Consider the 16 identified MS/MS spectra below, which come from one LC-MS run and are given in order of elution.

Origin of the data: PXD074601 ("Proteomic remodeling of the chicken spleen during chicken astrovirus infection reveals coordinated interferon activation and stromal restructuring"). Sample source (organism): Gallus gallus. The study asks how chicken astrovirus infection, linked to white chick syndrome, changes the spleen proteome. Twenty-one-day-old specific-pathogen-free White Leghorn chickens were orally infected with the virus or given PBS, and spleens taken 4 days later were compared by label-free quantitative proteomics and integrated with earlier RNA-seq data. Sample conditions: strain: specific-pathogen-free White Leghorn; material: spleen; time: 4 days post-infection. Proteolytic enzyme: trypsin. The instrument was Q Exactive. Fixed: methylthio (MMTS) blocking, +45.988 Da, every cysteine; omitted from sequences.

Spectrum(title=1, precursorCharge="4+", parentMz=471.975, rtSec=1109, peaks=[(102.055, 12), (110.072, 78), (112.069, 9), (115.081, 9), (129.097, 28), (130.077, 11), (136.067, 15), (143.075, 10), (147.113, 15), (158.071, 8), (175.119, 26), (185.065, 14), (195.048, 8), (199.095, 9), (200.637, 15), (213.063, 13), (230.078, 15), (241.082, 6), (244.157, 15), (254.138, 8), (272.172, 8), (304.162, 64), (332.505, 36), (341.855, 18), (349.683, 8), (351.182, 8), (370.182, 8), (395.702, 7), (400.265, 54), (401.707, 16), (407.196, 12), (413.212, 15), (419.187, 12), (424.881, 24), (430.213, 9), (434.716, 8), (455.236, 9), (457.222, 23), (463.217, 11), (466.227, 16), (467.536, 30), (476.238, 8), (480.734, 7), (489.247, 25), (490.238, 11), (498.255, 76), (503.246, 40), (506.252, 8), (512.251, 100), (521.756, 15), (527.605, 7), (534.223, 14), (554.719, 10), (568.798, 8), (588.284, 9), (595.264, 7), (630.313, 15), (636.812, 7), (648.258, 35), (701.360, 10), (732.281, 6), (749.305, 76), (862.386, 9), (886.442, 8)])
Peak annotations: {"175.119": "y1", "304.162": "y2", "419.187": "y3", "534.223": "y4", "648.258": "y5", "749.305": "y6", "862.386": "y7", "349.683": "b6++", "886.442": "b8", "512.251": "b9++", "568.798": "b10++", "413.212": "b11+++", "732.281": "y6-NH3", "434.716": "b8-H2O++", "503.246": "b9-H2O++", "230.078": "internal ND", "102.055": "imm E", "110.072": "imm H"}
Peptide: NRKPSDSTHITNDDER
Match confidence: almost certain, 99%
Molecular formula: C74H121N27O31
Intensity explained: 43%

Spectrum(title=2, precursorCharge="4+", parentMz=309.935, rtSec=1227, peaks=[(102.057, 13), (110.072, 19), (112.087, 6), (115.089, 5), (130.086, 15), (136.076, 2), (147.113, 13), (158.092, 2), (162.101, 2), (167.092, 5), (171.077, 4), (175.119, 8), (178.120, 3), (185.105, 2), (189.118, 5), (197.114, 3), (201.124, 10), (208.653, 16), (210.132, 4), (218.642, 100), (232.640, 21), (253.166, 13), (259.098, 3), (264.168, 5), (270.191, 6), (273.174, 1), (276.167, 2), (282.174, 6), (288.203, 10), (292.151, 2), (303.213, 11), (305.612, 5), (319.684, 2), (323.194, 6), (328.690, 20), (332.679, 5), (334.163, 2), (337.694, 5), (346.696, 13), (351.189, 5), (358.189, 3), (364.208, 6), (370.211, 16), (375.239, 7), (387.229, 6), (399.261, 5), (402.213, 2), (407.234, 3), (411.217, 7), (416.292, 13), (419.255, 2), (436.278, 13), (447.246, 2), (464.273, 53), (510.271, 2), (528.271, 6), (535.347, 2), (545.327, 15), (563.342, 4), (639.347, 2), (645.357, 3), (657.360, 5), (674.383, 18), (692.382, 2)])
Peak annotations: {"147.113": "y1", "303.213": "y2", "208.653": "y3++", "273.174": "y4++", "674.383": "y5", "337.694": "y5++", "387.229": "y6++", "270.191": "b2", "464.273": "b4", "232.640": "b4++", "563.342": "b5", "282.174": "b5++", "692.382": "b6", "346.696": "b6++", "411.217": "b7++", "364.208": "b9+++", "130.086": "y1-NH3", "264.168": "y4-H2O++", "657.360": "y5-NH3", "328.690": "y5-H2O++", "253.166": "b2-NH3", "447.246": "b4-NH3", "545.327": "b5-H2O", "402.213": "b7-H2O++", "436.278": "a4", "535.347": "a5", "351.189": "internal RGH", "102.057": "imm E", "110.072": "imm H", "112.087": "imm R-NH3"}
Peptide: LRGHVEELRK
Match confidence: almost certain, 99%
Molecular formula: C53H93N19O15
Intensity explained: 56%

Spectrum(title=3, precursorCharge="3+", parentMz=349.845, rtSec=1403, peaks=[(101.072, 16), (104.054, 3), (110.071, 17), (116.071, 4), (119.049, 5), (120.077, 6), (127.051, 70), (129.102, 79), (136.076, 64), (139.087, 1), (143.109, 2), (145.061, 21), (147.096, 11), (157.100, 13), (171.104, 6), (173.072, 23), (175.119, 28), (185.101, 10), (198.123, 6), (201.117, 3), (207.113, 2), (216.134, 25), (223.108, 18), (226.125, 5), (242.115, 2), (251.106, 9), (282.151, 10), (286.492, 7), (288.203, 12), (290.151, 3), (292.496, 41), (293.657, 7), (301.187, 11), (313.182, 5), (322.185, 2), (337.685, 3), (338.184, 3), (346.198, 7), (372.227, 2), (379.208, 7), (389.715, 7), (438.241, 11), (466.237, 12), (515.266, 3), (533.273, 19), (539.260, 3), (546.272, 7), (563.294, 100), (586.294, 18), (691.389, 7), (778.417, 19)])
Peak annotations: {"175.119": "y1", "322.185": "y2", "379.208": "y3", "466.237": "y4", "563.294": "y5", "282.151": "y5++", "691.389": "y6", "346.198": "y6++", "778.417": "y7", "389.715": "y7++", "438.241": "y8++", "292.496": "y8+++", "546.272": "y5-NH3", "337.685": "y6-NH3++", "145.061": "a2", "242.115": "a3"}
Peptide: GDPSKPSGFR
Match confidence: almost certain, 99%
Molecular formula: C45H70N14O15
Intensity explained: 37%

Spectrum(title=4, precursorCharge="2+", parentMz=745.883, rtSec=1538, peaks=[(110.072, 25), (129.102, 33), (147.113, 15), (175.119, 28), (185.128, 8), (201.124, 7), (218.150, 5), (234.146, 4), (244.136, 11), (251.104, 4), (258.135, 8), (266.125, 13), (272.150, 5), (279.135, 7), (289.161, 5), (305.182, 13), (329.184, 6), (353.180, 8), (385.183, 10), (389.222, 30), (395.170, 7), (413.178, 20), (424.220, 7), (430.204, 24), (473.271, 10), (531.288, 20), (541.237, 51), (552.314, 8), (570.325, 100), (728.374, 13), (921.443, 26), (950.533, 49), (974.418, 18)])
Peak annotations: {"147.113": "y1", "473.271": "y4", "570.325": "y5", "950.533": "y9", "413.178": "b4", "541.237": "b5", "921.443": "b9", "129.102": "y1-H2O", "552.314": "y5-H2O", "531.288": "y10-NH3++", "395.170": "b4-H2O", "385.183": "a4", "266.125": "internal HQ", "424.220": "internal PPTQ", "110.072": "imm H"}
Peptide: STSHQPSPVPPTQK
Match confidence: highly likely, 90%
Molecular formula: C64H103N19O22
Intensity explained: 66%

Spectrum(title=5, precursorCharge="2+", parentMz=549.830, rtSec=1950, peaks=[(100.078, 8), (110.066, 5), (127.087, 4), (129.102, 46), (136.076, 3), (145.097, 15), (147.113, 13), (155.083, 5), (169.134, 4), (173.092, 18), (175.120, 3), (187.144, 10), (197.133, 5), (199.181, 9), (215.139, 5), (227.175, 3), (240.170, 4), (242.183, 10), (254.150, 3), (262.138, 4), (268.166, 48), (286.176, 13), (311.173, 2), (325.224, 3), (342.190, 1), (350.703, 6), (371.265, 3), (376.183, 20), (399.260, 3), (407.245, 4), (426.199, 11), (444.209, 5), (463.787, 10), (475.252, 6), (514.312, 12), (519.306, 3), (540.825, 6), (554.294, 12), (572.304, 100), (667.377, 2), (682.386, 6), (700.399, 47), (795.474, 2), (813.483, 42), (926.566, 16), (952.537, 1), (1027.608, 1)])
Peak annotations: {"147.113": "y1", "262.138": "y2", "376.183": "y4", "475.252": "y5", "572.304": "y6", "700.399": "y7", "350.703": "y7++", "813.483": "y8", "407.245": "y8++", "926.566": "y9", "463.787": "y9++", "1027.608": "y10", "514.312": "y10++", "173.092": "b2", "286.176": "b3", "399.260": "b4", "129.102": "y1-H2O", "554.294": "y6-H2O", "682.386": "y7-H2O", "342.190": "y7-NH3++", "795.474": "y8-H2O", "155.083": "b2-H2O", "268.166": "b3-H2O", "145.097": "a2", "371.265": "a4", "540.825": "precursor-H2O++", "187.144": "internal TI-CO", "199.181": "internal II-CO", "215.139": "internal TI", "227.175": "internal II", "254.150": "internal PVG", "311.173": "internal PVGG", "325.224": "internal KPV", "426.199": "internal PVGGD"}
Peptide: ATIIKPVGGDK
Match confidence: almost certain, 99%
Molecular formula: C49H87N13O15
Intensity explained: 90%

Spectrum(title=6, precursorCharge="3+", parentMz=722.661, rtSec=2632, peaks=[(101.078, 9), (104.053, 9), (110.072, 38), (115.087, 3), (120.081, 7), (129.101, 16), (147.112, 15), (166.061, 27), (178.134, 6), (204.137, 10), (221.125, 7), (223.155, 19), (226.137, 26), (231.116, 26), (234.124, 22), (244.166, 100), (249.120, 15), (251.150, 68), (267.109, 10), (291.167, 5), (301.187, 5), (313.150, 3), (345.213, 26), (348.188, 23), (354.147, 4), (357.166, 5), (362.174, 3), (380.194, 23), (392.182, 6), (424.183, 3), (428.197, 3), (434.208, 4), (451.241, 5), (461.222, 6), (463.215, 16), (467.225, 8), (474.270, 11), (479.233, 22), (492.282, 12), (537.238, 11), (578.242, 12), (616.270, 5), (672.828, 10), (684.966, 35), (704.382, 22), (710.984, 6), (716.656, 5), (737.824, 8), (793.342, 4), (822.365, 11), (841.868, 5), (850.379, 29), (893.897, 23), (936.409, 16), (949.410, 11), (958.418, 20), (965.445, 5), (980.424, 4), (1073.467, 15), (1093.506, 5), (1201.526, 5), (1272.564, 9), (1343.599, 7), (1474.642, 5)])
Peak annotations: {"147.112": "y1", "204.137": "y2", "291.167": "y3", "348.188": "y4", "463.215": "y5", "578.242": "y6", "822.365": "y8", "936.409": "y9", "1073.467": "y10", "537.238": "y10++", "1201.526": "y11", "1272.564": "y12", "1343.599": "y13", "1474.642": "y14", "737.824": "y14++", "850.379": "y16++", "893.897": "y17++", "958.418": "y18++", "684.966": "y19+++", "251.150": "b2", "380.194": "b3", "467.225": "b4", "965.445": "b9", "1093.506": "b10", "129.101": "y1-H2O", "793.342": "y15-NH3++", "841.868": "y16-NH3++", "949.410": "y18-H2O++", "223.155": "a2", "716.656": "precursor-H2O+++", "267.109": "internal HE", "313.150": "internal SPQ", "428.197": "internal PQMA", "104.053": "imm M", "110.072": "imm H"}
Peptide: LHESPQMAAQHNMIDDGSGK
Match confidence: almost certain, 99%
Molecular formula: C88H140N28O32S2
Intensity explained: 55%

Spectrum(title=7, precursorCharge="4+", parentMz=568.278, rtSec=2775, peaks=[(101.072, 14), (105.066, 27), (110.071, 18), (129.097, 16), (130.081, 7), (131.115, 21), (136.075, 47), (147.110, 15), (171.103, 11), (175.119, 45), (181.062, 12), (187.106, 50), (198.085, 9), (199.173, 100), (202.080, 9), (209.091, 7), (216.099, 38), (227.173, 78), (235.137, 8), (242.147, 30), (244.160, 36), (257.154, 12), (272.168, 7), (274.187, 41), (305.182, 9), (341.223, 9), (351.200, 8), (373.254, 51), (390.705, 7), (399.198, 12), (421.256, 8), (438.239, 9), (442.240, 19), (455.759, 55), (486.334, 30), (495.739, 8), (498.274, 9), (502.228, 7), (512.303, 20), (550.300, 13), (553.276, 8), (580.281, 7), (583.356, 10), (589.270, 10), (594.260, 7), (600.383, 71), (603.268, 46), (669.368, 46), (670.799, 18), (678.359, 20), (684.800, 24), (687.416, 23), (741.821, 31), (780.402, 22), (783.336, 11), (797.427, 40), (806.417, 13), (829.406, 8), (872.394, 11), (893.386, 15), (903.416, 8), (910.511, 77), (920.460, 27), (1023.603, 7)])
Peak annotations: {"175.119": "y1", "274.187": "y2", "373.254": "y3", "600.383": "y5", "687.416": "y6", "216.099": "b2", "603.268": "b11++", "684.800": "b12++", "741.821": "b13++", "583.356": "y5-NH3", "198.085": "b2-H2O", "594.260": "b11-H2O++", "783.336": "b14-H2O++", "101.072": "imm Q", "110.071": "imm H", "136.075": "imm Y"}
Peptide: SQNSVQHHTDAYNTSNLVVR
Match confidence: almost certain, 99%
Molecular formula: C94H148N32O34
Intensity explained: 33%

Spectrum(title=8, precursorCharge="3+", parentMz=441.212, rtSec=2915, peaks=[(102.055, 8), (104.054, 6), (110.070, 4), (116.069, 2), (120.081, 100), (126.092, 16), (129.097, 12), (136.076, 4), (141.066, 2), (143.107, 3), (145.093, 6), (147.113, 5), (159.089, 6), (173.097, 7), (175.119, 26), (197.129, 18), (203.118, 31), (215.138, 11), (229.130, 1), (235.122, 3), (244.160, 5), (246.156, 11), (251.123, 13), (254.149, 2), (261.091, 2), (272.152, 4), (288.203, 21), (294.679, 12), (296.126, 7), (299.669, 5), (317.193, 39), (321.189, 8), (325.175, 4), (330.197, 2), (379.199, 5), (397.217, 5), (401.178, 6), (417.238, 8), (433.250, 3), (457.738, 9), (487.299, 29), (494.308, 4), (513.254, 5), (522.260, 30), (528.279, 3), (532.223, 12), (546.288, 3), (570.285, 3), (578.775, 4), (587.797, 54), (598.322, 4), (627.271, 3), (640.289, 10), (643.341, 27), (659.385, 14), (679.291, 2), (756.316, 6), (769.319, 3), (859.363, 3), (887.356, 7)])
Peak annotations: {"175.119": "y1", "288.203": "y2", "546.288": "y4", "643.341": "y5", "457.738": "y7++", "522.260": "y8++", "679.291": "b5", "528.279": "y4-H2O", "513.254": "y8-H2O++", "578.775": "y9-H2O++", "251.123": "a2", "401.178": "internal ERD", "102.055": "imm E", "104.054": "imm M", "120.081": "imm F"}
Peptide: FMERDPEELR
Match confidence: almost certain, 99%
Molecular formula: C56H88N16O19S
Intensity explained: 39%

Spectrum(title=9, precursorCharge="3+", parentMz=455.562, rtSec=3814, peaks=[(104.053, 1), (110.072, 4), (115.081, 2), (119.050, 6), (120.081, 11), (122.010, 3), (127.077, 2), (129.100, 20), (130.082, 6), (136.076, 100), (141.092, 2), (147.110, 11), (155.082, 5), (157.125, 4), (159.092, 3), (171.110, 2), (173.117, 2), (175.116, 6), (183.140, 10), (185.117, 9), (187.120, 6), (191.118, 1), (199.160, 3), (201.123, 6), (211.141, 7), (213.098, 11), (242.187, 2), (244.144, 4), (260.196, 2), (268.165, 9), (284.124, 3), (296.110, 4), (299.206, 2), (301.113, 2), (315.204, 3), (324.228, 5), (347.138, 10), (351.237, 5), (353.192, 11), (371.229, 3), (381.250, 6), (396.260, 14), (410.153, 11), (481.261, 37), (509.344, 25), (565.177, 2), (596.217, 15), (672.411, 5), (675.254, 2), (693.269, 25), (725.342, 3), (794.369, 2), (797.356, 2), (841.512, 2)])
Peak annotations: {"147.110": "y1", "296.110": "y2", "410.153": "y4", "596.217": "y6", "693.269": "y7", "347.138": "y7++", "396.260": "b4", "509.344": "b5", "672.411": "b6", "675.254": "y7-H2O", "155.082": "internal GP", "268.165": "internal GPI", "284.124": "internal PDA", "301.113": "internal DAGG", "324.228": "internal PII", "381.250": "internal GPII", "136.076": "imm Y"}
Peptide: KGPIIYPDAGGCK
Match confidence: almost certain, 99%
Molecular formula: C60H97N15O17S2
Intensity explained: 55%

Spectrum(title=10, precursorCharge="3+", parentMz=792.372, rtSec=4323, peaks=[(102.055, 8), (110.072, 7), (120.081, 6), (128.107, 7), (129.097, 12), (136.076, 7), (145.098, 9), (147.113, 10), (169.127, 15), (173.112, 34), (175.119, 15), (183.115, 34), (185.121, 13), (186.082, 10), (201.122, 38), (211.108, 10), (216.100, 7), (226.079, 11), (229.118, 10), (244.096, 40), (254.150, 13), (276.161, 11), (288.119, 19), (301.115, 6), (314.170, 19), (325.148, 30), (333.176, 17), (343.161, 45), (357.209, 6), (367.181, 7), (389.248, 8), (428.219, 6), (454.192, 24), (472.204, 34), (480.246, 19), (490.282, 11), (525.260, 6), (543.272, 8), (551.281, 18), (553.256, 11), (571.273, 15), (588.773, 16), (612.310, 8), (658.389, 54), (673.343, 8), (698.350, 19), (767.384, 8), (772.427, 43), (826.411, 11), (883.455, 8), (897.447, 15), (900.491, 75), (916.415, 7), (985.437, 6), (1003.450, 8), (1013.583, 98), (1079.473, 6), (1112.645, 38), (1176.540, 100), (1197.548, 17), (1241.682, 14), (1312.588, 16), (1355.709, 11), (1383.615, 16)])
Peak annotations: {"175.119": "y1", "673.343": "y6", "916.415": "y8", "1079.473": "y9", "1176.540": "y10", "588.773": "y10++", "288.119": "b3", "1003.450": "b11", "985.437": "b11-H2O", "145.098": "a2", "102.055": "imm E", "136.076": "imm Y"}
Peptide: TADMVGGTVGNPVPYNEGQGQQR
Match confidence: highly likely, 90%
Molecular formula: C98H155N31O36S
Intensity explained: 17%

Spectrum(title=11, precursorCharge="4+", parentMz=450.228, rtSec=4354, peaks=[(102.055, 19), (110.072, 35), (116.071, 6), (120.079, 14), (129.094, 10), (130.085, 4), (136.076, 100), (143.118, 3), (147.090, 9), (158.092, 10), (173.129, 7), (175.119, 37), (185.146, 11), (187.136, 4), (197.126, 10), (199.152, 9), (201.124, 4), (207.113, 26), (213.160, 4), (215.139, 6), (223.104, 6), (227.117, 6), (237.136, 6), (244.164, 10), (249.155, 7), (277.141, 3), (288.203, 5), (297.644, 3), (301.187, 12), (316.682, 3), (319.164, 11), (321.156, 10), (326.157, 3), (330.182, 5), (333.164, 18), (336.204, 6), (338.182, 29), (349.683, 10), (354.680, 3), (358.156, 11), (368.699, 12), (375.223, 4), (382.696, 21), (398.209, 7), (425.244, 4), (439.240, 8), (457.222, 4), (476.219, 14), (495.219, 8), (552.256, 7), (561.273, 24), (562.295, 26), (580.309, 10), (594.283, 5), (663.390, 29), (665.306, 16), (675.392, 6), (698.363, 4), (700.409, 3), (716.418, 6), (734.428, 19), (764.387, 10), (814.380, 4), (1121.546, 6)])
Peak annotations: {"175.119": "y1", "338.182": "y2", "580.309": "y4", "665.306": "b6", "333.164": "b6++", "764.387": "b7", "382.696": "b7++", "439.240": "b8++", "1121.546": "b10", "561.273": "b10++", "158.092": "y1-NH3", "321.156": "y2-NH3", "562.295": "y4-H2O", "330.182": "y5-H2O++", "143.118": "a2", "213.160": "internal VL", "237.136": "internal HV", "457.222": "internal GYHV", "102.055": "imm E", "110.072": "imm H", "136.076": "imm Y"}
Peptide: IGHGYHVLEDPELYR
Match confidence: almost certain, 99%
Molecular formula: C82H120N22O24
Intensity explained: 54%

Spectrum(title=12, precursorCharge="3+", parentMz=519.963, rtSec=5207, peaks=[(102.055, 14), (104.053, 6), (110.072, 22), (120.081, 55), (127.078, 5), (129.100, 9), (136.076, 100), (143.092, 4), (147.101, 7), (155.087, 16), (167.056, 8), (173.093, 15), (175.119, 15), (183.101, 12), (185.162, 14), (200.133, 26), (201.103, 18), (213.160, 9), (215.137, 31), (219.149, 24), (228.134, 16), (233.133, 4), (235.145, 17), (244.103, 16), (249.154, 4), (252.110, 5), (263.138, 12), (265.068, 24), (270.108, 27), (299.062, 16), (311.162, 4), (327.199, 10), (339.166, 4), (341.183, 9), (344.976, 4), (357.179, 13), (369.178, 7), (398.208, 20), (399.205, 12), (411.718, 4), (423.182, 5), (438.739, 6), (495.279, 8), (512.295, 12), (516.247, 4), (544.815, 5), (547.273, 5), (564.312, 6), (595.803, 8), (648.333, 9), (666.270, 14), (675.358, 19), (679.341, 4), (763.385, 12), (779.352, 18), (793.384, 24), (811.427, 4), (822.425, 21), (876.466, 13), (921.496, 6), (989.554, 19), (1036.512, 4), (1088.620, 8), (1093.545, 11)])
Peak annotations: {"763.385": "y6", "876.466": "y7", "438.739": "y7++", "989.554": "y8", "495.279": "y8++", "1088.620": "y9", "544.815": "y9++", "357.179": "b3", "339.166": "b3-H2O", "215.137": "a2", "102.055": "imm E", "110.072": "imm H"}
Peptide: LENLVLLDLHHNK
Match confidence: almost certain, 98%
Molecular formula: C70H116N20O20
Intensity explained: 18%

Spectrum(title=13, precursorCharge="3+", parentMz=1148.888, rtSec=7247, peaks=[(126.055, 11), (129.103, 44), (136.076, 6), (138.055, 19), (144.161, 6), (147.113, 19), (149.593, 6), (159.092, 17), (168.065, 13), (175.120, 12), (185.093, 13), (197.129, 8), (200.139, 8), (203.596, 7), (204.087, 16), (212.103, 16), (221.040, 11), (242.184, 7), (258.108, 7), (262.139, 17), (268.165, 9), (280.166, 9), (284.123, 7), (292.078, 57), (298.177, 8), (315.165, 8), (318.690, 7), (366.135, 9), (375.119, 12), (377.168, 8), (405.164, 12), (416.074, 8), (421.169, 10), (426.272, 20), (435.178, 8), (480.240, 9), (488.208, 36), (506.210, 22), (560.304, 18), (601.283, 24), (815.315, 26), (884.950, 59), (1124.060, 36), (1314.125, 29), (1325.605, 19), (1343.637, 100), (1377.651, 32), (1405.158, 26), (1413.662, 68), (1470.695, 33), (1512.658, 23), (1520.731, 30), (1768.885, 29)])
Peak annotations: {"147.113": "y1", "262.139": "y2", "560.304": "y5", "1343.637": "y13", "1768.885": "y17", "884.950": "y17++", "1413.662": "y27++", "1520.731": "y29++", "221.040": "b2", "292.078": "b3", "405.164": "b4", "506.210": "b5", "129.103": "y1-H2O", "1405.158": "y27-NH3++", "488.208": "b5-H2O", "601.283": "b6-H2O", "377.168": "a4", "185.093": "internal PS", "197.129": "internal PV", "212.103": "internal PN", "242.184": "internal IK", "258.108": "internal AGE", "280.166": "internal PSI-H2O", "284.123": "internal PGE", "298.177": "internal PSI", "426.272": "internal PSIK", "480.240": "internal PGEPV"}
Peptide: ACALTIAETCKPGEPVPSIKPNAGEESVANLDK
Match confidence: highly likely, 90%
Molecular formula: C145H242N38O50S4
Intensity explained: 64%

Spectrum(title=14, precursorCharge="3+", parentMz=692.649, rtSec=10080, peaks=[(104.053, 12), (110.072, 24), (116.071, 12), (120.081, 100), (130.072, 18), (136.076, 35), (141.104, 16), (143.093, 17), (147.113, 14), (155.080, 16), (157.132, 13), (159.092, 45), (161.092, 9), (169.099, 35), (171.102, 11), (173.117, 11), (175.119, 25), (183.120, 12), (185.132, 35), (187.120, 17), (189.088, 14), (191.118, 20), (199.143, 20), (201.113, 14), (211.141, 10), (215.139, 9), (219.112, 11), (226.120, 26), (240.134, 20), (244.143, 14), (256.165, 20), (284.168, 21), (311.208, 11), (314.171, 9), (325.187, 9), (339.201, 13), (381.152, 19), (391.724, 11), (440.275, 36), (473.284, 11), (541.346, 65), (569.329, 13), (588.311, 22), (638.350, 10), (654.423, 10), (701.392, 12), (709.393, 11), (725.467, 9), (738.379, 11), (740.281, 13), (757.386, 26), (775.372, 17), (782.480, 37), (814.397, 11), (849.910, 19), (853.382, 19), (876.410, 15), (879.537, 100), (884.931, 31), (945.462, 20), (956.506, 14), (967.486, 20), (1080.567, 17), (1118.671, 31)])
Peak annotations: {"175.119": "y1", "473.284": "y5", "588.311": "y6", "701.392": "y7", "945.462": "y9", "381.152": "b3", "740.281": "b6", "853.382": "b7", "104.053": "imm M", "110.072": "imm H", "120.081": "imm F"}
Peptide: DHQPCIIFMDEIDAIGGR
Match confidence: highly likely, 90%
Molecular formula: C88H138N24O28S3
Intensity explained: 21%

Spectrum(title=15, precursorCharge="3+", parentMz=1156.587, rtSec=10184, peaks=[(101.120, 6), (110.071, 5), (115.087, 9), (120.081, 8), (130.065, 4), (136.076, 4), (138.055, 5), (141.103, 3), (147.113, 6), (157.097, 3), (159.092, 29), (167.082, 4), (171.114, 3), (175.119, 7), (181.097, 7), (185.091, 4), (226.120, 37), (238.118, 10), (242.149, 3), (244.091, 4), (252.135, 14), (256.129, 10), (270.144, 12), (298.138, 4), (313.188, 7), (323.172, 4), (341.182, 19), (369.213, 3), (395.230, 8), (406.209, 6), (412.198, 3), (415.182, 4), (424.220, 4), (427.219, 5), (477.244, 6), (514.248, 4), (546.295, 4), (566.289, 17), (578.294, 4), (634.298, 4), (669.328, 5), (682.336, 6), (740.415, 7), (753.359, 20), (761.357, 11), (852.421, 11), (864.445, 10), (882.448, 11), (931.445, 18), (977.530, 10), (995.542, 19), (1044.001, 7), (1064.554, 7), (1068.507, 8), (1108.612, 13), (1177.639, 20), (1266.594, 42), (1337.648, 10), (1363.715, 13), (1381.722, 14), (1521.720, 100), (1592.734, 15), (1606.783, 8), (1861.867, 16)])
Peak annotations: {"147.113": "y1", "395.230": "y3", "753.359": "y6", "852.421": "y7", "1068.507": "y9", "1266.594": "y11", "1337.648": "y12", "669.328": "y12++", "1521.720": "y14", "761.357": "y14++", "1592.734": "y15", "1861.867": "y18", "931.445": "y18++", "1044.001": "y20++", "369.213": "b4", "882.448": "b9", "995.542": "b10", "1108.612": "b11", "1381.722": "b13", "864.445": "b9-H2O", "977.530": "b10-H2O", "1177.639": "b12-H2O", "1363.715": "b13-H2O", "157.097": "internal PS-CO", "167.082": "internal PS-H2O", "185.091": "internal PS", "226.120": "internal PQ", "238.118": "internal PGT-H2O", "252.135": "internal PTA-H2O", "256.129": "internal PGT", "270.144": "internal PTA", "323.172": "internal PQP", "341.182": "internal PTAA", "412.198": "internal WPQ", "415.182": "internal PTTD", "424.220": "internal PQPT", "427.219": "internal PITD", "514.248": "internal PITDS", "566.289": "internal PQPTAA", "120.081": "imm F", "159.092": "imm W"}
Peptide: LPGTPITDSLLSWPQPTAAPSAPTTDVWGDFTK
Match confidence: highly likely, 90%
Molecular formula: C159H239N37O50
Intensity explained: 83%

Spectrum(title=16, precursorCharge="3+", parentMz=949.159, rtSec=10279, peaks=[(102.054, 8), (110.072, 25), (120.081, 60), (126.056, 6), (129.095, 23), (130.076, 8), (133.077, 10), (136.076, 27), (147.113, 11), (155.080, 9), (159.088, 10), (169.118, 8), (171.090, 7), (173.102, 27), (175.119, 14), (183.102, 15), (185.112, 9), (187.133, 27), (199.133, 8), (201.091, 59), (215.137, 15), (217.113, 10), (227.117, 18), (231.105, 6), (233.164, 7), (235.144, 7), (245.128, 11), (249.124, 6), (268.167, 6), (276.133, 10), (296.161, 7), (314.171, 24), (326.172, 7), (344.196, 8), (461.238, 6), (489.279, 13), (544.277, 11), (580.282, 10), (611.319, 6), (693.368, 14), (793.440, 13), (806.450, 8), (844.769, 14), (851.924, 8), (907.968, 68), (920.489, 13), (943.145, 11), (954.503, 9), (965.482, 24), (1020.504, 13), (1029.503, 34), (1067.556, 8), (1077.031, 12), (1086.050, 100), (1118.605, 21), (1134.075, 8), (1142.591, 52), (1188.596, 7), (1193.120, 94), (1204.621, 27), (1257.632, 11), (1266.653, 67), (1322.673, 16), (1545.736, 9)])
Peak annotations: {"175.119": "y1", "580.282": "y5", "693.368": "y6", "806.450": "y7", "920.489": "y8", "1067.556": "y9", "1204.621": "y10", "1545.736": "y13", "907.968": "y15++", "965.482": "y16++", "1029.503": "y17++", "1086.050": "y18++", "1142.591": "y19++", "1193.120": "y20++", "1266.653": "y21++", "844.769": "y21+++", "201.091": "b2", "314.171": "b3", "461.238": "b4", "1020.504": "b17++", "1077.031": "y18-H2O++", "1134.075": "y19-NH3++", "1257.632": "y21-H2O++", "296.161": "b3-H2O", "544.277": "b5-H2O", "102.054": "a1", "943.145": "precursor-H2O+++", "215.137": "internal TI", "249.124": "internal FT", "110.072": "imm H", "120.081": "imm F"}
Peptide: EALFTILQDLRPEDHFNIIGFSNR
Match confidence: almost certain, 99%
Molecular formula: C129H197N35O38
Intensity explained: 68%